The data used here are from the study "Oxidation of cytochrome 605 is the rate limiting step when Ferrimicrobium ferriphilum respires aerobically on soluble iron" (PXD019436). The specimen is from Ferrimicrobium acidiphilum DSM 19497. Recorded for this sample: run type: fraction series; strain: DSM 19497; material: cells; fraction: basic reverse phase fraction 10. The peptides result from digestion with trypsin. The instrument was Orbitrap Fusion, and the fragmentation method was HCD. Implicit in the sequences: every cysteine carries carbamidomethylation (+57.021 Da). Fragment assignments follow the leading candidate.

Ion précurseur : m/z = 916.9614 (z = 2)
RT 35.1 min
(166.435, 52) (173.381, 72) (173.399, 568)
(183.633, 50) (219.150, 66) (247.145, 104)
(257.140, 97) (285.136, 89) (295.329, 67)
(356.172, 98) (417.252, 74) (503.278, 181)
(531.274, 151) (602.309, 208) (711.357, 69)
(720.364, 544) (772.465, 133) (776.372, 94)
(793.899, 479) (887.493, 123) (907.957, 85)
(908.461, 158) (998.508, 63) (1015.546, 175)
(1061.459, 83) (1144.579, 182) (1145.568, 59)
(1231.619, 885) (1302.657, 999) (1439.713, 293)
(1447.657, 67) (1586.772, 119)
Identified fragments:
1302.657 → y11+
1231.619 → y10+
720.364 → y12++
793.899 → y13++
1439.713 → y12+
602.309 → b5+
1144.579 → y9+
503.278 → a4+
1015.546 → y8+
908.461 → p-NH3++
531.274 → b4+
772.465 → y6+
887.493 → y7+
1586.772 → y13+
247.145 → b2+
356.172 → internal FHA
257.140 → internal FH-CO
285.136 → internal FH
907.957 → p-H2O++
1061.459 → b9+
417.252 → y3+
711.357 → y12-H2O++
219.150 → a2+
998.508 → y8-NH3+
Possible sequences:
1. FVFHASEQDLEILER	almost certain
Modified residues: none; Elemental formula: C83H125N21O26; Calculated monoisotopic mass: 1831.9105 Da; Explained intensity: 84%; Cleavages seen: 9 of 14